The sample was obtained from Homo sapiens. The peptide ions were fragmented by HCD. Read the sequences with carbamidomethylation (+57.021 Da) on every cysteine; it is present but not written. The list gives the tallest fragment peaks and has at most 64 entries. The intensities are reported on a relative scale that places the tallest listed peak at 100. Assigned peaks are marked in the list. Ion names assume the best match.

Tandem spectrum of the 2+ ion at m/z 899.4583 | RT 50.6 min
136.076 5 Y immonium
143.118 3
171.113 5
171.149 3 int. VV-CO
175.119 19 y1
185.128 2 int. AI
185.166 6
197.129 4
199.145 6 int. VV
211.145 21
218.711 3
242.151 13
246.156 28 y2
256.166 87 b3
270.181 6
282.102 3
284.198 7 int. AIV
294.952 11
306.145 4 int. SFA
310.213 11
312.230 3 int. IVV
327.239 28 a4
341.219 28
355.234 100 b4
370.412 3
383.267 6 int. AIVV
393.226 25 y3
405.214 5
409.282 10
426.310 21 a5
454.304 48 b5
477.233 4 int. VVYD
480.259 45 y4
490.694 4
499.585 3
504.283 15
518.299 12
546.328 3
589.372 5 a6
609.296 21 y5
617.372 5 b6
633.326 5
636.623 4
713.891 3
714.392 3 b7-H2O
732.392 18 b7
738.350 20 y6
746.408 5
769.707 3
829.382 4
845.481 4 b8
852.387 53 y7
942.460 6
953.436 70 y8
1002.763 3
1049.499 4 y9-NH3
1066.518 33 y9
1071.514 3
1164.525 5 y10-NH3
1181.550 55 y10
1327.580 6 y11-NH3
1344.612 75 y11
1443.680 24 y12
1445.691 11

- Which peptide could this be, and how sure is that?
  AAIVVYDITNEESFAR (prob. 99%)

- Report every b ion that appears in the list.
  b3, b4, b5, b6, b7 and b8.

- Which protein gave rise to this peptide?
  Ras-related protein Rab-5A (RAB5A, P20339), residues 95 to 110.